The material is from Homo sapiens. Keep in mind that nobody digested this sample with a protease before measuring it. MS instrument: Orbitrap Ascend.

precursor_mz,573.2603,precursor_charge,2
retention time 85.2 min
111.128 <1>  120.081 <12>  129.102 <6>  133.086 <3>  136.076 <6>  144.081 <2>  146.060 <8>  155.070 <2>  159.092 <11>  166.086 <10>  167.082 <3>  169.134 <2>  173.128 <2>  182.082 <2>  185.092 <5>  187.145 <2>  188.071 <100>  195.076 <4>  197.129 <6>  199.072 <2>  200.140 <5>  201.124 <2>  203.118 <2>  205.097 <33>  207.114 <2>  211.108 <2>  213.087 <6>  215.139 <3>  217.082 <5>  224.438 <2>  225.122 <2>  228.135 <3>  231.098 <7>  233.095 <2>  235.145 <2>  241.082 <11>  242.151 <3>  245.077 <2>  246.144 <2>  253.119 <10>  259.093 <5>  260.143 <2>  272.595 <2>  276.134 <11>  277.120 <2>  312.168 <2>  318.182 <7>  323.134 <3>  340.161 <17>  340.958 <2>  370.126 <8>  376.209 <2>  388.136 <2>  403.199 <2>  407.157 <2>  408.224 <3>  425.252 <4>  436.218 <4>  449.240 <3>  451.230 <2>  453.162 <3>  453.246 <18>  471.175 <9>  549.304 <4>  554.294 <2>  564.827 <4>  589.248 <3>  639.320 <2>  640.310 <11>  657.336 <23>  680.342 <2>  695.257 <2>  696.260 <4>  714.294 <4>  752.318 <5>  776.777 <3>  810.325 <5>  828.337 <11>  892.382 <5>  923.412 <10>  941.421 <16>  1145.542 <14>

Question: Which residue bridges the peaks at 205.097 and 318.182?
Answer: The spacing of 113.085 matches leucine or isoleucine (L/I), whose residue mass is 113.084.

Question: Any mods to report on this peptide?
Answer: No, none.

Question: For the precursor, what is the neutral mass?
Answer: The calculation (m/z − 1.00728) × 2 returns 1144.506 Da.

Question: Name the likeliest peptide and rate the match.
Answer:
1) EEETPGANLW, 99%

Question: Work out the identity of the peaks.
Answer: 205.097 y1, 657.336 y6, 453.246 int. PGANL, 340.161 int. PGAN, 941.421 b9, 159.092 immonium W, 828.337 b8, 640.310 y6-NH3, 241.082 b2-H2O, 923.412 b9-H2O, 471.175 b4-H2O, 370.126 b3-H2O, 231.098 a2, 318.182 y2, 810.325 b8-H2O, 259.093 b2, 714.294 b7, 388.136 b3

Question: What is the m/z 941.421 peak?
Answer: m/z 941.421 is b9: the first 9 residues (EEETPGANL), charge 1+.

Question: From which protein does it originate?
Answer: Immunoglobulin heavy constant alpha 1 (IGHA1, P01876), residues 352 to 361 (shared; other genes: 1).

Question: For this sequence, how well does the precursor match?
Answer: The m/z should be 573.2591 in theory, so the error is +2.1 ppm.